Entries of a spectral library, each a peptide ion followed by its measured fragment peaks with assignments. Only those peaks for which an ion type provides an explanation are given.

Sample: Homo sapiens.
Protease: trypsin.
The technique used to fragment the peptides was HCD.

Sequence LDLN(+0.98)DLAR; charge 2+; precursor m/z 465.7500
158.093;2 (y1-NH3),175.119;26 (y1),201.124;46 (a2),229.118;43 (b2),
246.156;6 (y2),342.211;2 (y3-NH3),344.146;5 (int(DLN(+0.98))),351.692;3 (y6++),
359.241;62 (y3),415.185;2 (int(N(+0.98)DLA)),457.239;2 (precursor-NH3++),474.268;44 (y4),
571.285;4 (y5-H2O),572.269;8 (y5-NH3),589.295;88 (y5),684.367;5 (y6-H2O),
702.379;100 (y6),799.400;7 (y7-H2O),817.407;28 (y7)
Assignment confidence: 99%

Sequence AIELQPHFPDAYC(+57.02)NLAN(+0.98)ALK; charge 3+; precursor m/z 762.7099
157.133;100 (a2),185.128;55 (b2),215.138;12 (int(IE-CO)),235.118;52 (int(PH)),
243.133;6 (int(IE)),260.196;16 (y2),285.133;6 (int(HF)),314.171;32 (b3),
331.233;23 (y3),353.180;6 (int(ELQ-H2O)),371.191;7 (int(ELQ)),382.187;15 (int(PHF)),
427.255;7 (b4),446.260;31 (y4),517.303;22 (y5),744.423;16 (y7),
817.880;11 (y14++),818.389;15 (y14++ M+1),866.411;44 (y15++),904.455;18 (y8),
1042.502;13 (y18-H2O++),1051.492;21 (y18++),1138.542;7 (y10),1219.605;6 (b11),
1350.634;61 (y12),1497.692;14 (y13),1731.824;7 (y15)
Assignment confidence: 99%

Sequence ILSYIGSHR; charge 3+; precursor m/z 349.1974
110.071;3 (immonium H),136.076;35 (immonium Y),158.092;3 (y1-NH3),173.128;5 (int(LS-CO)),
175.119;24 (y1),199.180;36 (a2),201.123;4 (int(LS)),223.107;79 (int(SY-CO)),
227.175;7 (b2),228.619;2 (y4++),251.102;24 (int(SY)),276.156;2 (y5-H2O++),
285.161;10 (y5++),295.152;2 (y2-NH3),296.196;2 (b3-H2O),312.178;5 (y2),
346.175;10 (int(LSY-H2O)),364.186;3 (int(LSY)),366.692;3 (y6++),399.209;10 (y3),
410.208;4 (y7++),438.220;7 (y4-H2O),439.205;5 (y4-NH3),456.231;100 (y4),
551.301;3 (y5-H2O),552.291;3 (y5-NH3),569.315;66 (y5),732.377;12 (y6),
819.410;7 (y7)
Assignment confidence: 99%

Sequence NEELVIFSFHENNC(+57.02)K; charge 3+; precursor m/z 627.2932
147.112;41 (y1),216.098;90 (a2),226.081;57 (b2-H2O),244.092;100 (b2),
373.135;74 (b3),518.218;67 (y8++),535.227;25 (y4),591.752;89 (y9++),
648.292;64 (y10++),648.797;78 (y10++ M+1),664.269;21 (y5),697.830;50 (y11++),
801.335;83 (y6),1035.434;100 (y8),1182.486;61 (y9),1295.572;43 (y10)
Assignment confidence: 99%